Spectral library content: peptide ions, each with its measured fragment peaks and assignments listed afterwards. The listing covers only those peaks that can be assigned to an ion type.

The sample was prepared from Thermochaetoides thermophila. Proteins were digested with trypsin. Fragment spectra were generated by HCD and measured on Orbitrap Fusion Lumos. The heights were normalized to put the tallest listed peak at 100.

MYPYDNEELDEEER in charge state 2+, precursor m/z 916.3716
(233.128,99) [int(YP-CO)] (261.123,21) [int(YP)] (267.116,100) [a2] (295.111,15) [b2] (304.162,30) [y2] (359.119,5) [int(DNE)]
(376.150,39) [int(PYD)] (433.203,19) [y3] (490.193,13) [int(PYDN)] (539.213,5) [int(YPYD)] (544.237,7) [y4-H2O] (562.246,47) [y4]
(619.235,14) [int(PYDNE)] (677.274,41) [y5] (748.274,7) [int(PYDNEE)] (760.311,9) [y12-H2O++] (760.807,9) [y12-NH3++] (769.317,61) [y12++]
(769.819,63) [y12++ M+1] (790.358,43) [y6] (850.851,7) [y13++] (901.386,9) [y7-H2O] (919.400,52) [y7] (1030.430,7) [y8-H2O]
(1048.443,29) [y8] (1145.459,7) [y9-NH3] (1162.483,58) [y9] (1260.489,13) [y10-NH3] (1277.511,88) [y10] (1423.557,8) [y11-NH3]
(1440.575,46) [y11] (1441.579,54) [y11 M+1] (1520.593,7) [y12-NH3] (1537.626,76) [y12]
How sure: almost certain